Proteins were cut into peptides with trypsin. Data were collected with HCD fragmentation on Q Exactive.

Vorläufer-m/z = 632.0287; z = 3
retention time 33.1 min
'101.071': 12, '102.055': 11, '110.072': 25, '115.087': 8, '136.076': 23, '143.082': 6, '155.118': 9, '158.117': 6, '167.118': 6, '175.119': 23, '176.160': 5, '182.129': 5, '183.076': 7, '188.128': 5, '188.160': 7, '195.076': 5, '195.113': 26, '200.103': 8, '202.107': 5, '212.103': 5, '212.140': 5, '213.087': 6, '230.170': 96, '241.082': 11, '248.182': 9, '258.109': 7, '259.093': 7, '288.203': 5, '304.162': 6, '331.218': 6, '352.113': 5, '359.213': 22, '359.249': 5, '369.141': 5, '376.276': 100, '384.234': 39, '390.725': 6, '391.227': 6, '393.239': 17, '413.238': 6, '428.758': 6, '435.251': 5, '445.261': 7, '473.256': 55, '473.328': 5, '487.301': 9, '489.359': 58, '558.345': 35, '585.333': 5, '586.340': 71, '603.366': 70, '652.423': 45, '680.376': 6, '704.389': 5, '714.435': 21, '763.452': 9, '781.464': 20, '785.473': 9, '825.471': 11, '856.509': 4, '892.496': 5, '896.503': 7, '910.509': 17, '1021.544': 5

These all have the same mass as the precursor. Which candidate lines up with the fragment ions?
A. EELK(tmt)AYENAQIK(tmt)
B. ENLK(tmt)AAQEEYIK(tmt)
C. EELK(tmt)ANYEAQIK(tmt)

Chosen: B (ENLK(tmt)AAQEEYIK(tmt)). The b and y ions that match come to 3 for A, 10 for B and 3 for C.

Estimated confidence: 0.98
Peak annotations: [(376.276, "y1"), (489.359, "y2"), (652.423, "y3"), (781.464, "y4"), (910.509, "y5"), (714.435, "b4"), (785.473, "b5"), (393.239, "b5(2+)"), (856.509, "b6"), (428.758, "b6(2+)"), (359.249, "y1-NH3"), (763.452, "y4-H2O"), (892.496, "y5-H2O"), (1021.544, "y6-NH3"), (384.234, "b5-H2O(2+)"), (102.055, "a1"), (101.071, "immonium Q"), (136.076, "immonium Y"), (230.170, "cleaved tag")]